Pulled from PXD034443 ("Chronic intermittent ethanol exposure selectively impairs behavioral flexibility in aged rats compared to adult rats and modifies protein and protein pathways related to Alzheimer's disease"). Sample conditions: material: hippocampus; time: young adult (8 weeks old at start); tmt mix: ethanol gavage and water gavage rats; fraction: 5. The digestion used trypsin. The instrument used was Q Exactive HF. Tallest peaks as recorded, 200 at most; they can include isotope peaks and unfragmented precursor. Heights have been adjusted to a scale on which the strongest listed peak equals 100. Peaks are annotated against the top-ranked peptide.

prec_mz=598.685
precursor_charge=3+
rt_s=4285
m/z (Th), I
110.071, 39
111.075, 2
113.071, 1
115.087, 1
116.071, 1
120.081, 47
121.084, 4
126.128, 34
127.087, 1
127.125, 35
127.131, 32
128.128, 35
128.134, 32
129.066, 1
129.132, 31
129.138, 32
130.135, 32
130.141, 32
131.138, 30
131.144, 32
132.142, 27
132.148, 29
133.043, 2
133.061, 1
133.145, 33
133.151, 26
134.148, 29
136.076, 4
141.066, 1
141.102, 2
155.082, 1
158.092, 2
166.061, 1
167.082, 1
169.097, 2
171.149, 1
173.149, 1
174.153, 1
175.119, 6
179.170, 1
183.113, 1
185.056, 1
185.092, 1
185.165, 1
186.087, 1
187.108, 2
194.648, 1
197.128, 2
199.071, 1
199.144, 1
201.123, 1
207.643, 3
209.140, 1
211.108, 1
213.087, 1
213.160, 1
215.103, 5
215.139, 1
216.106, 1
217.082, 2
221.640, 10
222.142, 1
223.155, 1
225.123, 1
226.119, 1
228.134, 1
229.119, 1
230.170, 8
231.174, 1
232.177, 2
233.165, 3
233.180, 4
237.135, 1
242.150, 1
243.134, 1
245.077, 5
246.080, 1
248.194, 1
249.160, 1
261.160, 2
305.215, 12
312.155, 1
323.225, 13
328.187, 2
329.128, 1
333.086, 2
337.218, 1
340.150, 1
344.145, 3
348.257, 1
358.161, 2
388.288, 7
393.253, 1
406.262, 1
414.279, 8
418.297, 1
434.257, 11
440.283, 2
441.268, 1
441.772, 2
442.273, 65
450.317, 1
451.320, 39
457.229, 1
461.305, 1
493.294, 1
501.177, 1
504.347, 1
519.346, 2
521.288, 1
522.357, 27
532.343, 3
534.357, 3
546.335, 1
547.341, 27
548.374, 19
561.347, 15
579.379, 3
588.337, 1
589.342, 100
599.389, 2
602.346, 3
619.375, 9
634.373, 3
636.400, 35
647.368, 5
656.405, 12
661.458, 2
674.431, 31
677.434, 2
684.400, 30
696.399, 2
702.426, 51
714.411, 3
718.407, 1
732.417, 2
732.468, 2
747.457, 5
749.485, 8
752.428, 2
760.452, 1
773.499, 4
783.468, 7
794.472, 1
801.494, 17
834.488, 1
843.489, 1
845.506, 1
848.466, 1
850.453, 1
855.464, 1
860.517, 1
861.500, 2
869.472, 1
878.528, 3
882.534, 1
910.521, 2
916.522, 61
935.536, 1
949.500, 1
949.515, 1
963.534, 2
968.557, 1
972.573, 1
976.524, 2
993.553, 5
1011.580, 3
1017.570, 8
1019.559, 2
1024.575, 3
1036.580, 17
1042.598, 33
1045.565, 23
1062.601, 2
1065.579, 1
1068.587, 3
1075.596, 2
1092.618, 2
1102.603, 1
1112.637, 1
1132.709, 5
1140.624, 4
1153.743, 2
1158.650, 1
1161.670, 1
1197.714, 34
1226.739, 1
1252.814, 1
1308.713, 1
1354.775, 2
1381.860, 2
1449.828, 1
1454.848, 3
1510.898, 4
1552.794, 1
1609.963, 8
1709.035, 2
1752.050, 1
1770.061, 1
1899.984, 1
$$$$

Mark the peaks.
b2 589.34, b1 442.27, b5 916.52, b3 702.43, imm F 120.08, imm H 110.07, y1 451.32, reporter 127.13, reporter 128.13, y3 636.40, reporter 126.13, reporter 133.15, reporter 129.14, reporter 127.13, reporter 131.14, reporter 130.14, reporter 128.13, reporter 130.14, reporter 129.13, a3 674.43, reporter 131.14, reporter 132.15, reporter 134.15, reporter 132.14, y2 522.36, reporter 133.15, b6 1045.57, b4 801.49, a2 561.35, cleaved tag 305.22, b1++ 221.64, y3-NH3 619.38, a6 1017.57, y4 749.49, a1 414.28, internal DE 245.08, internal VD 215.10, y6 993.55, a4 773.50, imm F 13C 121.08, internal VDE 344.15, internal FI-CO 233.17, y5 878.53, y6-NH3 976.52, internal NA-CO 158.09, internal DEL 358.16, internal IVD 328.19, y7 1092.62, internal DE-CO 217.08, internal FI 261.16, y5-NH3 861.50, y7-NH3 1075.60, imm H 13C 111.08, internal VD-CO 187.11, y5-H2O 860.52, internal EL-CO 215.14, b7 1158.65, internal LN 228.13, b1++ 13C 222.14, internal EL 243.13, internal IV-CO 185.17, internal IV 213.16, internal IVDE 457.23, internal NA 186.09, y2-H2O 504.35, internal EL-H2O 225.12, internal DEL-H2O 340.15, internal DE 13C 246.08, internal VD 13C 216.11

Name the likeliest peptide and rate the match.
[TMTpro]-HFIVDELNAK[TMTpro], probability 99%